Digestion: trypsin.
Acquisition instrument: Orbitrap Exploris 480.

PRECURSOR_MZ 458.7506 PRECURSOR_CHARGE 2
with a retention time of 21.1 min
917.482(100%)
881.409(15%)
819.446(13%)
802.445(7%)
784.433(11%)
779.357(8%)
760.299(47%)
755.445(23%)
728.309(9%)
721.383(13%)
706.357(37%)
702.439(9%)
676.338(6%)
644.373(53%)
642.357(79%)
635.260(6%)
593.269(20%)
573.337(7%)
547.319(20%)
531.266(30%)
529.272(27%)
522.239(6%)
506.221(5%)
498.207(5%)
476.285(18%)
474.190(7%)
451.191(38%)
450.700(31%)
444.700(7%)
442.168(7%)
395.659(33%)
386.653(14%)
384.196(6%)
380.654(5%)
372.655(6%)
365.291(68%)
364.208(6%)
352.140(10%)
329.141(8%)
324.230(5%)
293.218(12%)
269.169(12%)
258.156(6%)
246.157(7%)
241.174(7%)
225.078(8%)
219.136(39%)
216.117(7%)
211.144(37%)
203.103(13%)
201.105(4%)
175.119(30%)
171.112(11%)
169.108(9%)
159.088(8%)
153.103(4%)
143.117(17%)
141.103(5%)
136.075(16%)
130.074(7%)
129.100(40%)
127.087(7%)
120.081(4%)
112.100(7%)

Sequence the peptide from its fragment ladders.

Charge 2+ and m/z 458.7506 put the neutral mass of the precursor at 915.487 Da.

With water plus a proton (19.018) as the starting point, the y ladder from the C-terminus reads:
y1 175.119: +156.101 = R
y3 451.191: +276.072 = tentatively E + M(+15.99), order unknown
y4 522.239: +71.048 = A
y5 593.269: +71.030 = A
y6 706.357: +113.088 = L/I
y7 819.446: +113.089 = L/I
Final y -> MH+: 97.05 = P

b fragments, read from the N-terminus, starting with one proton (1.007):
b2 211.144: +210.137 = tentatively L/I + P, order unknown
b3 324.230: +113.086 = L/I

These singly charged ions give only part of the sequence: PLLAA[gap 276.072]R. Leu and Ile weigh the same, so both are written L.

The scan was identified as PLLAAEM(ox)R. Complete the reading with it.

276.072 Da is EM(ox), whose residues add up to 276.078.
Calculated mass 915.485 Da; observed 915.487 Da.

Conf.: confident
What each peak is:
  175.119 y1
  211.144 b2
  258.156 y2-CH4SO
  324.230 b3
  451.191 y3
  522.239 y4
  529.272 y5-CH4SO
  593.269 y5
  642.357 y6-CH4SO
  706.357 y6
  755.445 y7-CH4SO
  819.446 y7